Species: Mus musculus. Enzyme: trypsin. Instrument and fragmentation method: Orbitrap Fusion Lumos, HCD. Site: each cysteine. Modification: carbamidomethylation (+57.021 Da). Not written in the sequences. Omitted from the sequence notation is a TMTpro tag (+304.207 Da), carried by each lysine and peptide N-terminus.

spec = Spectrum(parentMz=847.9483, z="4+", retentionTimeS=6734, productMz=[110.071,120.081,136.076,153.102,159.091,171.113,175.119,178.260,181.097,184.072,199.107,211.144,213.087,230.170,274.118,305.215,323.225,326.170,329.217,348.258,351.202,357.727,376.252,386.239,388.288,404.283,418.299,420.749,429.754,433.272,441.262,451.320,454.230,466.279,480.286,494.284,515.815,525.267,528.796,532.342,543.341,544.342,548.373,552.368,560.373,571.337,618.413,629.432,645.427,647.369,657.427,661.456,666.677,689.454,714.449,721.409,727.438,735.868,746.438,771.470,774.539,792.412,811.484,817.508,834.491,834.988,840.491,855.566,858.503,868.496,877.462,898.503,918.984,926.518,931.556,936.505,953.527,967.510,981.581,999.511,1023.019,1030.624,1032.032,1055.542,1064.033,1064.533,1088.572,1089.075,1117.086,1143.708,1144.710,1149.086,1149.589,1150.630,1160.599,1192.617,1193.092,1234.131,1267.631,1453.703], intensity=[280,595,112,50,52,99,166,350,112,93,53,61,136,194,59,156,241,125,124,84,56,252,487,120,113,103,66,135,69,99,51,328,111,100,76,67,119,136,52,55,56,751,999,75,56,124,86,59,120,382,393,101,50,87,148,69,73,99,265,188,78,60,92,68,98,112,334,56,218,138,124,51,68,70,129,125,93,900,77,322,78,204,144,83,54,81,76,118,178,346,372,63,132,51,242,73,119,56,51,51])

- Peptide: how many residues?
  A total of 28 residues.

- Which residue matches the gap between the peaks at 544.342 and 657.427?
  Gap of 113.085 observed, consistent with residue mass 113.084 for leucine or isoleucine (L/I).

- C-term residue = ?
  Arginine, R.

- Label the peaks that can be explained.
  imm. F at 120.08, imm. W at 159.09, y(1) at 175.12, whole tag at 305.22, a(1) at 348.26, b(1) at 376.25, b(3) at 544.34, y(4) at 571.34, a(4) at 629.43, b(4) at 657.43, y(16)³⁺ at 666.68, b(5) at 714.45, y(5) at 727.44, y(11)²⁺ at 735.87, b(6) at 771.47, y(12)²⁺ at 792.41, b(7)-H2O at 840.49, b(7) at 858.50, y(14)²⁺ at 877.46, y(7)-NH3 at 936.51, y(7) at 953.53, y(16)-CH4SO²⁺ at 967.51, y(16)²⁺ at 999.51, y(17)-CH4SO²⁺ at 1032.03, y(17)²⁺ at 1064.03, y(17)²⁺ isotope at 1064.53, y(19)-CH4SO²⁺ at 1117.09, y(19)²⁺ at 1149.09, y(19)²⁺ isotope at 1149.59, y(10)-NH3 at 1267.63, y(11)-NH3 at 1453.70

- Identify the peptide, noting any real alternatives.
  APALGGSFSGLEPM[Oxidation]GLLWAMEPERPLWR
P(correct): 0.99

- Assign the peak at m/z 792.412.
  m/z 792.412 is due to y(12)²⁺, that is, the last 12 residues (LWAMEPERPLWR), charge 2+.

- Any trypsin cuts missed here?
  No site was missed.

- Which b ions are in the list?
  b1, b3, b4, b5, b6 and b7.

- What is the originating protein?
  Acyl-coenzyme A thioesterase 2, mitochondrial (Acot2, Q9QYR9), residues 106 to 133.